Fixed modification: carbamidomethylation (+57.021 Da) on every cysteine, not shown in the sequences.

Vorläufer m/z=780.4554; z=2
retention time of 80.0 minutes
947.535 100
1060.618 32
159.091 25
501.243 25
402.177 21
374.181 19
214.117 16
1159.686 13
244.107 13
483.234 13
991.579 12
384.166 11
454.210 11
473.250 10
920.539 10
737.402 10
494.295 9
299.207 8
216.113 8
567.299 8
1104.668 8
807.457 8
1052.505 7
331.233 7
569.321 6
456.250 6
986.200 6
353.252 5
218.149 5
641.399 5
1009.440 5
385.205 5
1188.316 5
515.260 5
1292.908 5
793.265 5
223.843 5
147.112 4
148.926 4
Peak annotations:
m/z 147.112: y(1) +K
m/z 218.149: y(2) +A
m/z 331.233: y(3) +L
m/z 494.295: y(4) +Y
m/z 807.457: y(7) +EAL
m/z 920.539: y(8) +L
m/z 991.579: y(9) +A
m/z 1104.668: y(10) +L
m/z 214.117: b(3) +AAA
m/z 569.321: b(6) +IEL
First choice: AAAIELALEALYLAK (prob. 0.99)
Modified residues: none | Chemical formula: C73H122N16O21 | Error: -0.5 ppm | Explained intensity: 18% | Backbone bonds with an ion: 9 of 14 | Observed mass: 1558.896 Da

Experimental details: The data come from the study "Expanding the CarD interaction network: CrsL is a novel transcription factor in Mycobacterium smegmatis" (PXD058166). The material is from Mycolicibacterium smegmatis. Sample conditions: material: cells; genotype: ApeB-FLAG; treatment: anhydrotetracycline induction; dose: 10 ng/mL anhydrotetracycline; time: stationary phase (24 h); medium: Middlebrook 7H9 with 0.2% glycerol and 0.05% Tween 80; extract: anti-FLAG immunoprecipitation eluate. Enzymatic digestion was performed using trypsin. MS instrument: Orbitrap Fusion Lumos | fragmentation: HCD.